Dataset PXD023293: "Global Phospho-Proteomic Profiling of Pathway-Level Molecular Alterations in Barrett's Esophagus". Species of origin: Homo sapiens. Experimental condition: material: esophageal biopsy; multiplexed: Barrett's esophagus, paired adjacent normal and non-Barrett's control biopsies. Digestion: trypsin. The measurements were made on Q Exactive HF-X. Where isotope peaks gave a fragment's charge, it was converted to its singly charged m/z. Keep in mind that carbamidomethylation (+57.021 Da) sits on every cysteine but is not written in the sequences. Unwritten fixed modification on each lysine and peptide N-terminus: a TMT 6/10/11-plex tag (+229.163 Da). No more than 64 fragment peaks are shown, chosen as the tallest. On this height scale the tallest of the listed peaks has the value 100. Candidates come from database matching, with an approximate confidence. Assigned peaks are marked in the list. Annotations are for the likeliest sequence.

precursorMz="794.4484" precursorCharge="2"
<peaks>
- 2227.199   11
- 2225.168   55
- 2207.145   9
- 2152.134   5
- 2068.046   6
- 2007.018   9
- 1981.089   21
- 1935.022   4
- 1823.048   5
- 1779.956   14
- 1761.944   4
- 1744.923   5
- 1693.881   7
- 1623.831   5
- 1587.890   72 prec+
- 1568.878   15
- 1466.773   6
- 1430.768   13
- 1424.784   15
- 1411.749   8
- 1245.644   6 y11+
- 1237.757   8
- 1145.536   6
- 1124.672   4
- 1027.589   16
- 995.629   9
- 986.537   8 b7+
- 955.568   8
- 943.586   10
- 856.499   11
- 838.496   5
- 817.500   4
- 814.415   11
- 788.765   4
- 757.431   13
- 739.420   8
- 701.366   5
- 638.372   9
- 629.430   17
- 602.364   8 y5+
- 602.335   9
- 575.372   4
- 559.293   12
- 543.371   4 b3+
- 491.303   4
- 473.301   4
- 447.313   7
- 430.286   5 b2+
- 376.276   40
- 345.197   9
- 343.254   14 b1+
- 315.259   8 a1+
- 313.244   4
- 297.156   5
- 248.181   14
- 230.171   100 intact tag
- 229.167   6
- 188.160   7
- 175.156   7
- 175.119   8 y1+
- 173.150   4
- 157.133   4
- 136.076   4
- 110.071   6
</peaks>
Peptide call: LSLAQEDLISNR 90%
PTMs: only the fixed ones; Molecular formula: C65[13C]4H119N18[15N]O23; Precursor mass error: -0.5 ppm; Matched intensity: 31%; Backbone bonds with an ion: 5 of 11; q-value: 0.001; Source protein: Early endosome antigen 1 (EEA1, Q15075); Position in protein: 1056-1067